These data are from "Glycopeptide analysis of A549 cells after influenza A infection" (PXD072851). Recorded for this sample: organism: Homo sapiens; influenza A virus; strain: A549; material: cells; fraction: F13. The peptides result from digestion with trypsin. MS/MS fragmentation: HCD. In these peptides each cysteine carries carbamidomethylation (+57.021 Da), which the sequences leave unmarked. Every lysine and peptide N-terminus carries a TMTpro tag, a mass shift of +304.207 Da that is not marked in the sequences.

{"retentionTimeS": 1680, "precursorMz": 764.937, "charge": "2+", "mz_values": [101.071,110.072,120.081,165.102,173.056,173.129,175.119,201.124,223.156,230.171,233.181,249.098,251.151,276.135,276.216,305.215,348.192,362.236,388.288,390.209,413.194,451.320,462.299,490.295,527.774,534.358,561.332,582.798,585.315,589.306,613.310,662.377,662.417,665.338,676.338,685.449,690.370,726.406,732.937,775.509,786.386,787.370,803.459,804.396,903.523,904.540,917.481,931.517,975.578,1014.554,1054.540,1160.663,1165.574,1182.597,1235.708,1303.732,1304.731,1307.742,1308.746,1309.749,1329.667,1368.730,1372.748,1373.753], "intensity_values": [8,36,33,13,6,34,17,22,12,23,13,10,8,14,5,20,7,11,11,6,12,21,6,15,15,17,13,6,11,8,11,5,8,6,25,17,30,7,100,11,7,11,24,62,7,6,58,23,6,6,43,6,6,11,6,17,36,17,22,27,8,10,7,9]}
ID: GQAELQM[Oxidation]K (confidence 0.90)
Modifications: oxidation on M7; Molecular formula: C53[13C]14H115N13[15N]4O20S; Monoisotopic mass: 1527.8576 Da; Explained intensity: 30%; Cleavages seen: 7 of 7; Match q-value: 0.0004; Organism: Homo sapiens; Observed mass: 1527.859 Da; Order taken from the database: none
Peak identities: 101.071 [immonium Q] | 305.215 [tag ion] | 362.236 [b1] | 451.320 [y1] | 462.299 [a2] | 490.295 [b2] | 534.358 [y2-CH4SO] | 561.332 [b3] | 662.377 [a4] | 662.417 [y3-CH4SO] | 690.370 [b4] | 732.937 [prec-CH4SO(2+)] | 803.459 [b5] | 903.523 [a6] | 904.540 [y5-CH4SO] | 931.517 [b6] | 975.578 [y6-CH4SO] | 1014.554 [b7-CH4SO]